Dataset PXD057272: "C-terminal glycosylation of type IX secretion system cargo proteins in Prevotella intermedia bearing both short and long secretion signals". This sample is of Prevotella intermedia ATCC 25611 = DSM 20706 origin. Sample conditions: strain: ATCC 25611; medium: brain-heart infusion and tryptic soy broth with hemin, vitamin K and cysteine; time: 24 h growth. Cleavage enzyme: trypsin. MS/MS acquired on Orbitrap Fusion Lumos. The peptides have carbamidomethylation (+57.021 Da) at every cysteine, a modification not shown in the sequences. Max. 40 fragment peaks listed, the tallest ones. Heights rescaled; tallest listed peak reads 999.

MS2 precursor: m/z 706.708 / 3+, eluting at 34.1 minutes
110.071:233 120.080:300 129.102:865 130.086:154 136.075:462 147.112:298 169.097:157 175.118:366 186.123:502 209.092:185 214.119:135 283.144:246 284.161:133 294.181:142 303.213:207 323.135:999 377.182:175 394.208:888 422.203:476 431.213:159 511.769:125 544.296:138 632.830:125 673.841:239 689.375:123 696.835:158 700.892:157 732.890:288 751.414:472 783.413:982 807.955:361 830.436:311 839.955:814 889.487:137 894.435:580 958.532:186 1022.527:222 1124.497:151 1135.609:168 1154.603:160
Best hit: EPNVITSLELKSEVM(ox)EKR (confidence 99%)
Modifications: oxidation on M15
Molecular formula: C90H156N24O32S
Monoisotopic mass: 2117.1038 Da
Explained intensity: 62%
Bond coverage: 11 of 17
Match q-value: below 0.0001
Order not shown by the fragments: E1-N3, S12-E16
Peaks accounted for: {"y1": 175.118, "y2": 303.213, "y7": 894.435, "y8": 1022.527, "y8(2+)": 511.769, "y9": 1135.609, "y10(2+)": 632.830, "y11(2+)": 689.375, "y12(2+)": 732.890, "y13(2+)": 783.413, "y14(2+)": 839.955, "y15(2+)": 889.487, "y7-CH4SO": 830.436, "y8-CH4SO": 958.532, "y12-CH4SO(2+)": 700.892, "y13-CH4SO(2+)": 751.414, "y14-CH4SO(2+)": 807.955, "b2-H2O": 209.092, "b3-H2O": 323.135, "b4-H2O": 422.203, "internal NV-CO": 186.123, "internal NV": 214.119, "internal TSLE": 431.213}